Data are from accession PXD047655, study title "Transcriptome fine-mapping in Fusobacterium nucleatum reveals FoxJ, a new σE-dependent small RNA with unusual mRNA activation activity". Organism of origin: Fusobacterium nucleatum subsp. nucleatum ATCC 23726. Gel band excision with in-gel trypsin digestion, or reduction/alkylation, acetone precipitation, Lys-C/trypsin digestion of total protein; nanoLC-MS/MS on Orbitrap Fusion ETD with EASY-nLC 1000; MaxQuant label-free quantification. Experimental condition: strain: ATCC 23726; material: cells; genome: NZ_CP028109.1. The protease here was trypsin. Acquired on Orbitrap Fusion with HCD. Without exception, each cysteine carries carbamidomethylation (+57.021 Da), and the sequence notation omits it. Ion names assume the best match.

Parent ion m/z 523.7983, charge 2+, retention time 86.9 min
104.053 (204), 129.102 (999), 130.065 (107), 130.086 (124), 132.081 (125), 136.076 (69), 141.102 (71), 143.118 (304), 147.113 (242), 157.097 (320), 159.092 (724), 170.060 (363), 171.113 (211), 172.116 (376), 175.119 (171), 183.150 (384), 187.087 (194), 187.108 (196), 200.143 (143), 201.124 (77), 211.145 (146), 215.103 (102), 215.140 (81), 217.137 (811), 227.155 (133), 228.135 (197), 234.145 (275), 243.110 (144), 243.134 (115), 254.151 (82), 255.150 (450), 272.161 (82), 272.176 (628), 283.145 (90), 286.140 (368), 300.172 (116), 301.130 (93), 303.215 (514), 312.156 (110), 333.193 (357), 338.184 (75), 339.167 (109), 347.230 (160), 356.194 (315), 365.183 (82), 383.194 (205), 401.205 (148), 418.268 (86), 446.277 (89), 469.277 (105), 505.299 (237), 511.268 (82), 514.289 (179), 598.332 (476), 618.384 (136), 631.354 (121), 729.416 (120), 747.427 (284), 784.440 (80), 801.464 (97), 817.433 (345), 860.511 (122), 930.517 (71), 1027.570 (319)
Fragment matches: {"129.10": "y1-H2O", "159.09": "Imm-W", "272.18": "a2", "747.43": "y7", "234.15": "y2", "147.11": "y1", "505.30": "y5", "347.23": "y3", "401.21": "int EISA", "618.38": "y6", "130.09": "y1-NH3", "860.51": "y8", "729.42": "y7-H2O", "300.17": "b2", "418.27": "y4", "272.16": "int ISA", "254.15": "int ISA-H2O", "201.12": "y4-NH3^2+"}
What it could be:
  WIEISALSK, 0.99
Elemental formula: C49H79N11O14 | Calculated monoisotopic mass: 1045.5808 Da | Matched intensity: 32% | Bond coverage: 8 of 8 | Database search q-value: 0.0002 | Protein's organism: Fusobacterium nucleatum | Precursor neutral mass: 1045.582 Da | Order taken from the database: none